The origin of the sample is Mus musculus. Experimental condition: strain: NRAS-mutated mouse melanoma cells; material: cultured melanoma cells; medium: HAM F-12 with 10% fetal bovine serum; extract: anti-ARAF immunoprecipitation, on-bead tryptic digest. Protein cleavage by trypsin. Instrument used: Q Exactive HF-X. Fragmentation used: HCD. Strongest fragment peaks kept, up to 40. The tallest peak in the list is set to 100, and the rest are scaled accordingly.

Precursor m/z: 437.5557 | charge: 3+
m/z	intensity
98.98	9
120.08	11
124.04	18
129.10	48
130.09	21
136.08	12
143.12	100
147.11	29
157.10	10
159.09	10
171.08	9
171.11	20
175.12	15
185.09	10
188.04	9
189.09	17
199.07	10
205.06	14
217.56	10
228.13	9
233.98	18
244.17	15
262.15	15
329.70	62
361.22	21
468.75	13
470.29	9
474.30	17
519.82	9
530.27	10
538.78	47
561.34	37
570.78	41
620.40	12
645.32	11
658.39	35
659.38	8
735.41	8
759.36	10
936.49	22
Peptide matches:
  AVGM(ox)SNDGRFLK, probability 0.99
Molecular formula: C55H91N17O18S
Calculated monoisotopic mass: 1309.6449 Da
Intensity explained: 47%
Cleavages seen: 6 of 11
Organism: Mus musculus
What each peak is: 143.12 -> a2; 129.10 -> y1-18; 538.78 -> y10-64^2; 570.78 -> y10^2; 147.11 -> y1; 936.49 -> y8; 130.09 -> y1-17; 171.11 -> b2; 468.75 -> y8^2; 620.40 -> y5; 120.08 -> imm. F; 228.13 -> b3; 735.41 -> y6
Another precursor seems to contribute: ESPSLVSR (2+, m/z 437.74): 175.12 -> y1; 262.15 -> y2; 361.22 -> y3; 474.30 -> y4; 561.34 -> y5; 658.39 -> y6